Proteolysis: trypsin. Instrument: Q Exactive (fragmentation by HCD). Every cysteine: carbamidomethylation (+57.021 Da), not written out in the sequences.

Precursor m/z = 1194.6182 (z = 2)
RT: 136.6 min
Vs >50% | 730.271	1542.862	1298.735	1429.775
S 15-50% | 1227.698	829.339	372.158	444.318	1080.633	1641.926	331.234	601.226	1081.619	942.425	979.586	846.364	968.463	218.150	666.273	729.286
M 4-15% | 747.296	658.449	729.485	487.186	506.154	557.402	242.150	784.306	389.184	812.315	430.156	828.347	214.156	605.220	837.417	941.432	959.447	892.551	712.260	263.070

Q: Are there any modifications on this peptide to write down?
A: Yes; oxidation on M3.

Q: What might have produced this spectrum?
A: QLM(+15.99)DNEVLMAFTSYATIILAK (99%)

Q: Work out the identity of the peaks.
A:
a(2): 214.156
y(2): 218.150
b(2): 242.150
int M(+15.99)D: 263.070
y(3): 331.234
b(3)-17: 372.158
b(3): 389.184
y(4): 444.318
b(4)-17: 487.186
int M(+15.99)DNE: 506.154
y(5): 557.402
b(5)-17: 601.226
y(6): 658.449
b(6)-18: 729.286
y(7): 729.485
b(6)-17: 730.271
b(6): 747.296
b(7)-18: 828.347
b(7)-17: 829.339
b(7): 846.364
y(8): 892.551
b(8)-18: 941.432
b(8)-17: 942.425
b(8): 959.447
y(9): 979.586
y(10): 1080.633
y(11): 1227.698
y(12): 1298.735
y(13): 1429.775
y(14): 1542.862
y(15): 1641.926

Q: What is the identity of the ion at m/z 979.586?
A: The identity of the m/z 979.586 peak is y(9): the last 9 residues (SYATIILAK), charge 1+.

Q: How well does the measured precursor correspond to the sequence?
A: The calculated m/z is 1194.6131, so the error is +4.3 ppm.

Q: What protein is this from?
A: Microsomal glutathione S-transferase 1 (Mgst1, P08011), residues 6 to 26.